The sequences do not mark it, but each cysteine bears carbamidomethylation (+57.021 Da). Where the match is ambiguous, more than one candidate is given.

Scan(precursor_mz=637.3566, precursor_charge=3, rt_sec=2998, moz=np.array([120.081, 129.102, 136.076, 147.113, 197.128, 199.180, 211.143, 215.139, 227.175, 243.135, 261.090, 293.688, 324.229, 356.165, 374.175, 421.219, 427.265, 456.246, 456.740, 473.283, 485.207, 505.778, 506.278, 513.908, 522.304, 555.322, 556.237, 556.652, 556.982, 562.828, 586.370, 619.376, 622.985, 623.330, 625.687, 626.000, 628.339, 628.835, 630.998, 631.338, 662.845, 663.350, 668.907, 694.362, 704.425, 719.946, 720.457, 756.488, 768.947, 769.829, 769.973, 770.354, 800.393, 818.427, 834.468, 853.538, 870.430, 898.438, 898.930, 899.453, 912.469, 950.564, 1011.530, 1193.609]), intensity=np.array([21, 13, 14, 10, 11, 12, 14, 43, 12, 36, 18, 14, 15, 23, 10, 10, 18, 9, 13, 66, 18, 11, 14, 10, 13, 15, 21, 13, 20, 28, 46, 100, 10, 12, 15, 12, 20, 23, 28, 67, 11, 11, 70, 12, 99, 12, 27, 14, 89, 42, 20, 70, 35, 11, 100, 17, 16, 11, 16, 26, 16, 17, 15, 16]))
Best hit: ELMEAVLRDPGLLGLQR (99%)
Modified residues: none | Chemical formula: C83H144N24O25S | Calculated monoisotopic mass: 1909.0455 Da | Precursor error: +1.3 ppm | Bond coverage: 10 of 16 | Order not shown by the fragments: E1-L2, R8-D9, G11-L12, G14-R17
Interpreted peaks: 834.47 y15++ | 619.38 y11++ | 704.43 y13++ | 768.95 y14++ | 668.91 y12++ | 473.28 y4 | 586.37 y5 | 215.14 a2 | 243.14 b2 | 562.83 y10++ | 356.17 b3-H2O | 556.24 b5-H2O | 556.98 y15+++ isotope | 427.27 y8++ | 485.21 b4-H2O | 261.09 int ME | 853.54 y8 | 1193.61 b11-H2O | 756.49 y7 | 293.69 y5++ | 556.65 y15+++ | 199.18 int LL-CO | 227.18 int LL | 663.35 b12++ isotope | 662.85 b12++ | 374.18 b3

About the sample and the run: The sample: run type: standard. Precursors were fragmented using HCD. Sample: chemically synthesised peptides.